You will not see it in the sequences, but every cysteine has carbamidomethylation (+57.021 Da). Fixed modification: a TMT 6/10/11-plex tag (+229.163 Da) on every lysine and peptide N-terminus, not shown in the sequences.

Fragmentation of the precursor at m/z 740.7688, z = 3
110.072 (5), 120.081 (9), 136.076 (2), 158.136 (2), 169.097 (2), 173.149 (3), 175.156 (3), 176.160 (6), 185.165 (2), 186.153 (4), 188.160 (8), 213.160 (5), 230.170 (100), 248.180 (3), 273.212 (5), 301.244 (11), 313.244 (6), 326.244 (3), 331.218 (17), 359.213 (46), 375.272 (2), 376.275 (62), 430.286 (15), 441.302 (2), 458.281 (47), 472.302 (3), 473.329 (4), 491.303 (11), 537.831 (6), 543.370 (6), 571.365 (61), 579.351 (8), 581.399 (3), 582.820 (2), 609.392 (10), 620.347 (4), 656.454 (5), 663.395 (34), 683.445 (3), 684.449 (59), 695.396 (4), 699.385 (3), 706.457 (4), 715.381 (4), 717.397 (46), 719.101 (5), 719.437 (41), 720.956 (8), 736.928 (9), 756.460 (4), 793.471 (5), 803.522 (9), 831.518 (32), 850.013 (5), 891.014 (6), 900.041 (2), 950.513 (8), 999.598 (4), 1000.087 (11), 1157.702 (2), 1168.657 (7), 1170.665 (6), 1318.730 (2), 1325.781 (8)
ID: EVLLFPAM[Oxidation]KPEDK (very high, 99%)
Mods: oxidation on M8; Elemental formula: C94[13C]12H173N18[15N]3O27S; Calculated mass: 2219.2844 Da; Share of listed intensity explained: 78%; Bond coverage: 11 of 12; Precursor neutral mass: 2219.285 Da
Labelled peaks:
110.072 5 n/a
120.081 9 immonium F
136.076 2 n/a
158.136 2 n/a
169.097 2 internal PA
173.149 3 n/a
175.156 3 n/a
176.160 6 n/a
185.165 2 internal VL-28
186.153 4 n/a
188.160 8 n/a
213.160 5 internal VL
230.170 100 cleaved tag
248.180 3 n/a
273.212 5 n/a
301.244 11 n/a
313.244 6 n/a
326.244 3 internal VLL
331.218 17 a1
359.213 46 b1
375.272 2 n/a
376.275 62 y1
430.286 15 a2
441.302 2 n/a
458.281 47 b2
472.302 3 n/a
473.329 4 n/a
491.303 11 y2
537.831 6 y5^2
543.370 6 a3
571.365 61 b3
579.351 8 n/a
581.399 3 n/a
582.820 2 n/a
609.392 10 n/a
620.347 4 y3
656.454 5 a4
663.395 34 y8-64^2
683.445 3 n/a
684.449 59 b4
695.396 4 y8^2
699.385 3 y4-18
706.457 4 n/a
715.381 4 n/a
717.397 46 y4
719.101 5 n/a
719.437 41 precursor-64^3
720.956 8 n/a
736.928 9 n/a
756.460 4 n/a
793.471 5 n/a
803.522 9 a5
831.518 32 b5
850.013 5 n/a
891.014 6 n/a
900.041 2 n/a
950.513 8 n/a
999.598 4 b7
1000.087 11 n/a
1157.702 2 n/a
1168.657 7 n/a
1170.665 6 n/a
1318.730 2 n/a
1325.781 8 y8-64

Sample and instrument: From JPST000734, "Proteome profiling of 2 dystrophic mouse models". The sample under study is from Mus musculus. The sample: strain: C57BL/6 background; material: tibialis anterior muscle; health: mixed: healthy and Duchenne muscular dystrophy models; multiplexed genotypes: wild type, mdx, mdx52 (3 mice each); fraction: IEF fraction 59. Proteins were proteolysed with trypsin. Acquired on Q Exactive with HCD.